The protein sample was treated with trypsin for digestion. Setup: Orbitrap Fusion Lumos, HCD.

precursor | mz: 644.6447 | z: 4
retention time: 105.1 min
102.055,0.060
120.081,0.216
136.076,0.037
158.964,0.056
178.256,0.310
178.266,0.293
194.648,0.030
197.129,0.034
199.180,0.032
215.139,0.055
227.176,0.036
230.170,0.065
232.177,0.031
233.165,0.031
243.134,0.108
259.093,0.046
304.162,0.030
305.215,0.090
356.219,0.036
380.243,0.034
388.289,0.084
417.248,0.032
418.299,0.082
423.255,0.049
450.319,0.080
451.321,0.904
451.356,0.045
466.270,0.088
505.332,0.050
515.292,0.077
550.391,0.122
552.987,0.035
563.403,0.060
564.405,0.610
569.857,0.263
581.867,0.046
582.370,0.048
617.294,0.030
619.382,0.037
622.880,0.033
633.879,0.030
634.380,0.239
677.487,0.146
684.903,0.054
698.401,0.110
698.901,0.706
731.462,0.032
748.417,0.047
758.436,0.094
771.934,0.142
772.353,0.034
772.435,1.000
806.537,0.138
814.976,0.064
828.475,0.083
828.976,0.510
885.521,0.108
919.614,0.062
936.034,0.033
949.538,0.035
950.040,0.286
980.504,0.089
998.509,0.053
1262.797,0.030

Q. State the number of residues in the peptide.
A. Residues: 14.

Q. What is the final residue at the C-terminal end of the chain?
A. Lysine (K).

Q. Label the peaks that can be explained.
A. {"451.321": "y1 +K[TMTpro]", "564.405": "y2 +L", "677.487": "y3 +I", "806.537": "y4 +E", "919.614": "y5 +L", "418.299": "b1 +[TMTpro]-L", "505.332": "b2 +S", "569.857": "b5++ +SNK[TMTpro]", "634.380": "b6++ +E", "698.901": "b7++ +E", "772.435": "b8++ +F", "828.976": "b9++ +I", "885.521": "b10++ +L", "950.040": "b11++ +E", "199.180": "internal-IL-CO", "215.139": "internal-LE-CO", "227.176": "internal-IL", "243.134": "internal-LE", "259.093": "internal-EE", "356.219": "internal-ILE", "102.055": "E immonium", "120.081": "F immonium", "305.215": "whole tag"}

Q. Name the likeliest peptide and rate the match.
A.
#1 [TMTpro]-LSSNK[TMTpro]EEFILEILK[TMTpro] (confidence 0.99)

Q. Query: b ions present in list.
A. b1, b2, b5, b6, b7, b8, b9, b10 and b11.